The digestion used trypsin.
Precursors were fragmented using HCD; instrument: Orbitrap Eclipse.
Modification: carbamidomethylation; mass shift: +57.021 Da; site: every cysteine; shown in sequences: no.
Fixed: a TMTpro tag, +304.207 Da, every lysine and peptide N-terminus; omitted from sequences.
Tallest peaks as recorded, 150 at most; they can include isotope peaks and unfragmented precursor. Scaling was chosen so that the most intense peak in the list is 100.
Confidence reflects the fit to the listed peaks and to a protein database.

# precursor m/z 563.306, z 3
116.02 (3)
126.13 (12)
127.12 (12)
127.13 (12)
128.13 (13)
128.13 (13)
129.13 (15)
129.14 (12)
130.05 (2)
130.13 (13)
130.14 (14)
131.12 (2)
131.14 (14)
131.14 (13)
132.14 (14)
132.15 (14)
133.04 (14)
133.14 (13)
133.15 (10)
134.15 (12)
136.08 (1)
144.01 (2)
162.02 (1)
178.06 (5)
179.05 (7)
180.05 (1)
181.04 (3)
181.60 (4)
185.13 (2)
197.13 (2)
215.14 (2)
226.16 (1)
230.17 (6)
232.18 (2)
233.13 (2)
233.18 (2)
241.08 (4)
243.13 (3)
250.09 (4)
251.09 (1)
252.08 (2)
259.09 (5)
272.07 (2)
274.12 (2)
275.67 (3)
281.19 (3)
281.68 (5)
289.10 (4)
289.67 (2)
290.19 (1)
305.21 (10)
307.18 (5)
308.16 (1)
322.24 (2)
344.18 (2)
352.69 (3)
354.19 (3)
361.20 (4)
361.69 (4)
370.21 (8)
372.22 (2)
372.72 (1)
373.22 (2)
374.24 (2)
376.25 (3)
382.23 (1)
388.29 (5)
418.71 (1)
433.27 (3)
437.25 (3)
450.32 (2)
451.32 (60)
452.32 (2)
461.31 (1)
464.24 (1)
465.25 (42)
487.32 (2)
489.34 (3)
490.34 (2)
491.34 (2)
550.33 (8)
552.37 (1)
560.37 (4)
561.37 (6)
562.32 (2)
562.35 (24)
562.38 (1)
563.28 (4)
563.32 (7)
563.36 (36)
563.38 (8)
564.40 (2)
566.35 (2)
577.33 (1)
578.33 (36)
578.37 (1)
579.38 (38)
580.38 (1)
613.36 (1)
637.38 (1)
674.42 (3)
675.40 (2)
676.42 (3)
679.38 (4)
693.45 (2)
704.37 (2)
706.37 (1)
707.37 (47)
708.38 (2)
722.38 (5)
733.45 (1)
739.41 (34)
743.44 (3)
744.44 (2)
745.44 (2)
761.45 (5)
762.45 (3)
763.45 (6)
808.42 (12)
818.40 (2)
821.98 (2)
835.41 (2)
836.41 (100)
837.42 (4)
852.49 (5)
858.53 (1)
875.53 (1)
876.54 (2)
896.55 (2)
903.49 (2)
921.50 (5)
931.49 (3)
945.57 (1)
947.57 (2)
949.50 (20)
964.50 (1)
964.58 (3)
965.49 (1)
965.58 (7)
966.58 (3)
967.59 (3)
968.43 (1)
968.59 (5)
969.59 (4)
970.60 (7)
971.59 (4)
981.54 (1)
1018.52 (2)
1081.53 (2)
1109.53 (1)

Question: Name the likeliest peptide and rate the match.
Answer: CIEELCQK
Match confidence: 99%

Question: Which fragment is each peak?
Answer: 126.13 reporter ion | 127.12 reporter ion | 127.13 reporter ion | 128.13 reporter ion | 128.13 reporter ion | 129.13 reporter ion | 129.14 reporter ion | 130.13 reporter ion | 130.14 reporter ion | 131.14 reporter ion | 131.14 reporter ion | 132.14 reporter ion | 132.15 reporter ion | 133.04 C(cam) immonium | 133.14 reporter ion | 133.15 reporter ion | 134.15 reporter ion | 215.14 int. IE-CO | 226.16 y1^2+ | 241.08 int. EE-H2O | 243.13 int. IE | 259.09 int. EE | 274.12 int. LC | 281.68 y2-NH3^2+ | 289.10 int. CQ | 290.19 y2^2+ | 305.21 cleaved tag | 361.69 y3-NH3^2+ | 370.21 y3^2+ | 437.25 a1 | 451.32 y1 | 452.32 y1 M+1 | 465.25 b1 | 550.33 a2 | 561.37 y2-H2O | 562.38 y2-H2O M+1 | 578.33 b2 | 579.38 y2 | 580.38 y2 M+1 | 679.38 a3 | 707.37 b3 | 708.38 b3 M+1 | 722.38 y3-NH3 | 739.41 y3 | 808.42 a4 | 818.40 b4-H2O | 836.41 b4 | 837.42 b4 M+1 | 852.49 y4 | 921.50 a5 | 931.49 b5-H2O | 949.50 b5 | 981.54 y5 | 1081.53 a6 | 1109.53 b6